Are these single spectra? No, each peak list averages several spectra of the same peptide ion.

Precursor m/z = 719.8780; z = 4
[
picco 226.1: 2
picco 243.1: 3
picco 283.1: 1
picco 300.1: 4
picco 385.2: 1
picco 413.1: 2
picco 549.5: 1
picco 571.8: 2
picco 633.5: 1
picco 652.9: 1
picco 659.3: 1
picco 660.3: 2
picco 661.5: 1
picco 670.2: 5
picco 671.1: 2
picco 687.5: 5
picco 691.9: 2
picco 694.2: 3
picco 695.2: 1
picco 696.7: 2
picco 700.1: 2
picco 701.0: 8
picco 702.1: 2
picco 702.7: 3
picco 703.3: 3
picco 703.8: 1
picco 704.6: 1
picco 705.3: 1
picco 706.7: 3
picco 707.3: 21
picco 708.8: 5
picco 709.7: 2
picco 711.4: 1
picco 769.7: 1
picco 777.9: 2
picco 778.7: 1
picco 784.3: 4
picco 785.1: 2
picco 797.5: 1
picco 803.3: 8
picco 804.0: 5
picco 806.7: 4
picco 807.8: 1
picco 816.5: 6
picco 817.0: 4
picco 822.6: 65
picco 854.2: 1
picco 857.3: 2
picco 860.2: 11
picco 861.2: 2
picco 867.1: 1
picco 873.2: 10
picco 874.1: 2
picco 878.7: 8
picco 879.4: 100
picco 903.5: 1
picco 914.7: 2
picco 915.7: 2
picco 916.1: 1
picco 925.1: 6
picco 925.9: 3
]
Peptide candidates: {"NQGLGGPEPAKDTGTDLKGHGSVFVAPVK": "almost certain, 99%"}
PTMs: none
Calculated mass: 2875.4828 Da
Matched intensity: 15%
Bond coverage: 6 of 28
Protein: Microtubule-associated protein 6 (Map6, Q63560)
Stretches of unproven order: N1-Q2, L4-G5, G6-K11, G14-K29
Peak assignments:
[
picco 226.1: 2 none
picco 243.1: 3 b2
picco 283.1: 1 none
picco 300.1: 4 b3
picco 385.2: 1 none
picco 413.1: 2 none
picco 549.5: 1 none
picco 571.8: 2 none
picco 633.5: 1 none
picco 652.9: 1 none
picco 659.3: 1 none
picco 660.3: 2 none
picco 661.5: 1 none
picco 670.2: 5 none
picco 671.1: 2 none
picco 687.5: 5 none
picco 691.9: 2 none
picco 694.2: 3 none
picco 695.2: 1 none
picco 696.7: 2 none
picco 700.1: 2 none
picco 701.0: 8 b22-H2O+++ or b22-NH3+++
picco 702.1: 2 none
picco 702.7: 3 none
picco 703.3: 3 none
picco 703.8: 1 none
picco 704.6: 1 none
picco 705.3: 1 none
picco 706.7: 3 none
picco 707.3: 21 none
picco 708.8: 5 none
picco 709.7: 2 none
picco 711.4: 1 none
picco 769.7: 1 none
picco 777.9: 2 none
picco 778.7: 1 none
picco 784.3: 4 none
picco 785.1: 2 none
picco 797.5: 1 none
picco 803.3: 8 y24+++
picco 804.0: 5 none
picco 806.7: 4 y16++
picco 807.8: 1 none
picco 816.5: 6 none
picco 817.0: 4 none
picco 822.6: 65 none
picco 854.2: 1 none
picco 857.3: 2 y17++
picco 860.2: 11 y26+++
picco 861.2: 2 none
picco 867.1: 1 none
picco 873.2: 10 y27-H2O+++ or y27-NH3+++
picco 874.1: 2 none
picco 878.7: 8 none
picco 879.4: 100 none
picco 903.5: 1 none
picco 914.7: 2 y18++
picco 915.7: 2 none
picco 916.1: 1 none
picco 925.1: 6 none
picco 925.9: 3 none
]

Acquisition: organism=Rattus norvegicus. Fragmented by CID. Low-resolution MS/MS; allow 0.5 m/z on fragment masses.